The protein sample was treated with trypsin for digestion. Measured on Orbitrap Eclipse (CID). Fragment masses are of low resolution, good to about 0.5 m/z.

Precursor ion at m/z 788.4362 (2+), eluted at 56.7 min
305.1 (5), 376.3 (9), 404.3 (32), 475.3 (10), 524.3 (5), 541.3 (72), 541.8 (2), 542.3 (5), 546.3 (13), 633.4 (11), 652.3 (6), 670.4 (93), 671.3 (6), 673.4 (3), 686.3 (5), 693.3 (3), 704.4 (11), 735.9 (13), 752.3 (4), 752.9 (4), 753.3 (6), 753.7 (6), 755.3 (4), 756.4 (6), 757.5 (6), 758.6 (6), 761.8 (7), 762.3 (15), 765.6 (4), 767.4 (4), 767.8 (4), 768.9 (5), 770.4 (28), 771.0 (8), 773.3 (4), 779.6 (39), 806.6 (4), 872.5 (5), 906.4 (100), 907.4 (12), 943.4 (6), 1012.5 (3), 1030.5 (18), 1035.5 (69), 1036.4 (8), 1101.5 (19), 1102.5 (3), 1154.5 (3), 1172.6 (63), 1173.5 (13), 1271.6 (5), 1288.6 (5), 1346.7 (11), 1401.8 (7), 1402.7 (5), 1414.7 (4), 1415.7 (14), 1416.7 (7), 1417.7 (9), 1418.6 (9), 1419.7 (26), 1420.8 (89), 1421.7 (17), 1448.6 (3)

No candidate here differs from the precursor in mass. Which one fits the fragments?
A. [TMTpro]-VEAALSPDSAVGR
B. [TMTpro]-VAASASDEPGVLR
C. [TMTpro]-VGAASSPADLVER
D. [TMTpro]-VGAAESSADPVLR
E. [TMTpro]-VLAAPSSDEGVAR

B ([TMTpro]-VAASASDEPGVLR). Matched b and y ions stand at 3 for A, 16 for B, 4 for C, 7 for D and 4 for E.

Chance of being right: 99%
Peak assignments: 906.4 -> b7 | 670.4 -> y6 | 541.3 -> y5 | 1035.5 -> b8 | 1172.6 -> y12 | 779.6 -> precursor-H2O^2+ | 404.3 -> b1 | 1101.5 -> y11 | 1030.5 -> y10 | 546.3 -> b3 | 1173.5 -> y12 isotope | 907.4 -> b7 isotope | 633.4 -> b4 | 704.4 -> b5 | 475.3 -> b2 | 376.3 -> a1 | 1036.4 -> b8 isotope | 1401.8 -> b12 | 652.3 -> y6-H2O | 943.4 -> y9 | 671.3 -> y6 isotope | 872.5 -> y8 | 1288.6 -> b11 | 1402.7 -> b12 isotope | 1271.6 -> b11-NH3 | 524.3 -> y5-NH3 | 686.3 -> b5-H2O | 767.4 -> y7-H2O | 1102.5 -> y11 isotope | 1012.5 -> y10-H2O | 1154.5 -> y12-H2O